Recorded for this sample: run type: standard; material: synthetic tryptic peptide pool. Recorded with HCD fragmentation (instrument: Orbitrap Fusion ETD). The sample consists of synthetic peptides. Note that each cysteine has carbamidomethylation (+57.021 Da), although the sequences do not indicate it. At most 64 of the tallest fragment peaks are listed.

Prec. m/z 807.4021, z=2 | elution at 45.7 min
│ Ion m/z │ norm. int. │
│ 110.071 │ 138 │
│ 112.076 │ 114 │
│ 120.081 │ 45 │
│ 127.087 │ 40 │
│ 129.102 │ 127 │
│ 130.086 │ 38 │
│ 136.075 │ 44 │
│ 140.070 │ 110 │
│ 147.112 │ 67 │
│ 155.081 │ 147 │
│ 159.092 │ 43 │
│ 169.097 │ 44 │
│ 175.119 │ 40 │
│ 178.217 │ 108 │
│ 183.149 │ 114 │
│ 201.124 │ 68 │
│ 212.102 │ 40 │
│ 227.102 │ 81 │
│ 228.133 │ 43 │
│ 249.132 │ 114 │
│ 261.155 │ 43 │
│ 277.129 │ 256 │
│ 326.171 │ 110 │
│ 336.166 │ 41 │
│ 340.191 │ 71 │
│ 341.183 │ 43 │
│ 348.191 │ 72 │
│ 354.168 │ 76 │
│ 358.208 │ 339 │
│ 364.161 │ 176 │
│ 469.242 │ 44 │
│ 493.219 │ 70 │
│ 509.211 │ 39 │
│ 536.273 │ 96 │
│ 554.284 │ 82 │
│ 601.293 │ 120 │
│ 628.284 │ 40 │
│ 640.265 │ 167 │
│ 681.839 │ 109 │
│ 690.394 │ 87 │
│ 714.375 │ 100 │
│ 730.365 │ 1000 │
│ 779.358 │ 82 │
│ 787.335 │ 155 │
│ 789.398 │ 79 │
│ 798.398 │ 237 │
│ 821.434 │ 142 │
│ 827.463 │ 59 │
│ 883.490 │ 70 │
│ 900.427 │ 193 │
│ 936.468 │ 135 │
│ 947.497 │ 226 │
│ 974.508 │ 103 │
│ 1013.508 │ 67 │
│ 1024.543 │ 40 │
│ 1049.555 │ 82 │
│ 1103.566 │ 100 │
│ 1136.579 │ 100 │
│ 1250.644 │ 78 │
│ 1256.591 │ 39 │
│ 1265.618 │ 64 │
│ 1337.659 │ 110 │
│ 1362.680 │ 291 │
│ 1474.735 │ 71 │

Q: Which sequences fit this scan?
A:
  PGPPESLDMGPLTFR - 99%

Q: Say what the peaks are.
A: 120.081 = imm F, 127.087 = a2, 155.081 = b2, 175.119 = y1, 681.839 = y12++, 690.394 = y6, 730.365 = y13++, 798.398 = prec-H2O++, 821.434 = y7, 936.468 = y8, 1049.555 = y9, 1136.579 = y10, 1265.618 = y11, 1362.680 = y12